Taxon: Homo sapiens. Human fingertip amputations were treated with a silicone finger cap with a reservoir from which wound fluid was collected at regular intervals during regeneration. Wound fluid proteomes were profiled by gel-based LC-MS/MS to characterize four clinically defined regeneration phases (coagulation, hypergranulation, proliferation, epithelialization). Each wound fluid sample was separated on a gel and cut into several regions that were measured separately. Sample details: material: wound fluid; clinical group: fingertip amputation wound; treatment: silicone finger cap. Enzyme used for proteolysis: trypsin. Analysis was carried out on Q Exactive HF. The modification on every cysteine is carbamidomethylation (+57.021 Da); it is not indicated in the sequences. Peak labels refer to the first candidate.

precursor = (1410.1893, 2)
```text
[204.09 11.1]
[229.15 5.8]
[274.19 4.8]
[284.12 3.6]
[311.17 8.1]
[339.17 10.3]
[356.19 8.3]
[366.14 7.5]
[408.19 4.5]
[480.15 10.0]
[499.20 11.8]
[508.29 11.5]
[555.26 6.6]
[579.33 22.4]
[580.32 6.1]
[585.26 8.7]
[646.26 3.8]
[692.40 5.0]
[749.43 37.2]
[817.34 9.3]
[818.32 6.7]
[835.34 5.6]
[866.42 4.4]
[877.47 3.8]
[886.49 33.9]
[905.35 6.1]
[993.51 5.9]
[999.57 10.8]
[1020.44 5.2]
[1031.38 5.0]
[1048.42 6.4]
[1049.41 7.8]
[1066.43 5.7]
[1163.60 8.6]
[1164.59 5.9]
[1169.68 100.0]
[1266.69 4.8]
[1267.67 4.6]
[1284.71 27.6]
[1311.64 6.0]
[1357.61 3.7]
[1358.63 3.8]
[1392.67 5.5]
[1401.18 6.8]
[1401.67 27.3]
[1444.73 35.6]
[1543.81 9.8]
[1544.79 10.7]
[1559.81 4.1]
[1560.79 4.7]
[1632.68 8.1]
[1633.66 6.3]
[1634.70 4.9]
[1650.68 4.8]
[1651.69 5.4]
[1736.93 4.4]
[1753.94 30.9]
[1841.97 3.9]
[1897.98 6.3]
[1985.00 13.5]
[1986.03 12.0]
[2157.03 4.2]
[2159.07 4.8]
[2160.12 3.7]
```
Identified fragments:
- y2, 274.19
- y4, 508.29
- y5, 579.33
- y6, 692.40
- y7, 749.43
- y8, 886.49
- y9, 999.57
- y11, 1169.68
- y12, 1284.71
- y13, 1444.73
- y14, 1543.81
- y16, 1753.94
- y16^2+, 877.47
- y18, 1897.98
- b4, 356.19
- b8, 835.34
- b11, 1066.43
- b16, 1650.68
- y12-H2O, 1266.69
- y12-NH3, 1267.67
- y16-NH3, 1736.93
- b4-NH3, 339.17
- b5-NH3, 499.20
- b6-NH3, 646.26
- b8-H2O, 817.34
- b8-NH3, 818.32
- b9-NH3, 905.35
- b11-H2O, 1048.42
- b11-NH3, 1049.41
- b14-H2O, 1357.61
- b16-H2O, 1632.68
- b16-NH3, 1633.66
- prec-H2O^2+, 1401.18
- prec-NH3^2+, 1401.67
- int. CFGD, 480.15
- b16 isotope, 1651.69
Interpretation: QAGVCFGDSGSPLVCN[Deamidated]GLIHGIASFVR - 99%
Modifications: deamidation on N16
Elemental formula: C122H191N35O38S2
Calculated mass: 2818.3531 Da
Explained intensity: 74%
Bond coverage: 15 of 26
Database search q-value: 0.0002
Protein match: Neutrophil elastase (ELANE, P08246)
Protein positions: 194-220
Neutral mass: 2818.364 Da